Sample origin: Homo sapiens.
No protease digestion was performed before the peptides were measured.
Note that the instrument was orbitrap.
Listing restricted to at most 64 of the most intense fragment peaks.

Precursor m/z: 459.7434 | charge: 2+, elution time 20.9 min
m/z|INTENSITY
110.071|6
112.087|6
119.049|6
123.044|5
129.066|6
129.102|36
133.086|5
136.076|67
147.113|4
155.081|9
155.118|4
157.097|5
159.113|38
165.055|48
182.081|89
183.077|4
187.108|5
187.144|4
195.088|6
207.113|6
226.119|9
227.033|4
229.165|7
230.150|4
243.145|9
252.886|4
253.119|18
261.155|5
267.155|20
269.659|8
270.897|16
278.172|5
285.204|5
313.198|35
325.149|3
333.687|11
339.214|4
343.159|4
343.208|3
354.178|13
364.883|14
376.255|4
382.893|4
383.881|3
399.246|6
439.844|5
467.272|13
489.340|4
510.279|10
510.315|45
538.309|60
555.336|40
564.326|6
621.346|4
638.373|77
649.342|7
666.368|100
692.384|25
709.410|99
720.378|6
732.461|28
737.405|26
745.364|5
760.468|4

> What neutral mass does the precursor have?
917.472 Da. Working: subtract the proton mass 1.00728 from the m/z, then multiply by 2.

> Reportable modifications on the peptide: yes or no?
No.

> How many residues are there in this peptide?
Number of residues: 9.

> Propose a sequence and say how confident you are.
GVRPGAQAY
Confidence: confident

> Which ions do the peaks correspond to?
182.08 -> y1 +Y; 253.12 -> y2 +A; 157.10 -> b2 +GV; 313.20 -> b3 +R; 467.27 -> b5 +PG; 538.31 -> b6 +A; 269.66 -> b6^2; 666.37 -> b7 +Q; 333.69 -> b7^2; 737.41 -> b8 +A; 745.36 -> y7-17; 649.34 -> b7-17; 720.38 -> b8-17; 129.10 -> a2; 285.20 -> a3; 510.32 -> a6; 638.37 -> a7; 709.41 -> a8; 129.07 -> int GA; 155.08 -> int PG; 226.12 -> int PGA; 354.18 -> int PGAQ; 112.09 -> imm. R-17; 136.08 -> imm. Y

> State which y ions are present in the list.
y1 and y2.

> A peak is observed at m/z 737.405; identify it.
m/z 737.405 represents b8, namely the first 8 residues (GVRPGAQA), charge 1+.

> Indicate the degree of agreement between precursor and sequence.
The error is +0.4 ppm, given a calculated m/z of 459.7432.

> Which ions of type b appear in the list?
b2, b3, b5, b6, b7 and b8.